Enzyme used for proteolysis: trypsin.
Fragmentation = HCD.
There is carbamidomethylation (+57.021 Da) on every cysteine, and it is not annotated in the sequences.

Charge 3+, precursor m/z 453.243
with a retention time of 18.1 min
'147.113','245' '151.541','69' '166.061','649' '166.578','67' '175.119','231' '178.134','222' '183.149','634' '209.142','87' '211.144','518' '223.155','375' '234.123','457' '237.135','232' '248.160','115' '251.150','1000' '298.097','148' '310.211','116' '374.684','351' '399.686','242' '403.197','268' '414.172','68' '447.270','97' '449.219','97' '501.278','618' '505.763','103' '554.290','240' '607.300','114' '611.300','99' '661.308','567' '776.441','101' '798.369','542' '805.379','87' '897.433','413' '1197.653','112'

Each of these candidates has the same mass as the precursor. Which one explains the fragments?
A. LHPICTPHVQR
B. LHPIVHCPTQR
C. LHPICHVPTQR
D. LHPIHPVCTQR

B. The b and y ions that match come to 6 for A, 10 for B, 7 for C and 6 for D.

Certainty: 0.99
Assigned peaks:
mz,ion
175.119,y1
183.149,int(PI-CO)
209.142,int(VH-CO)
211.144,int(PI)
223.155,a2
237.135,int(VH)
251.150,b2
298.097,int(HC)
310.211,int(PIV)
399.686,y6++
447.270,int(HPIV)
449.219,y7++
501.278,y4
505.763,y8++
554.290,y9++
607.300,int(PIVHC)
661.308,y5
798.369,y6
897.433,y7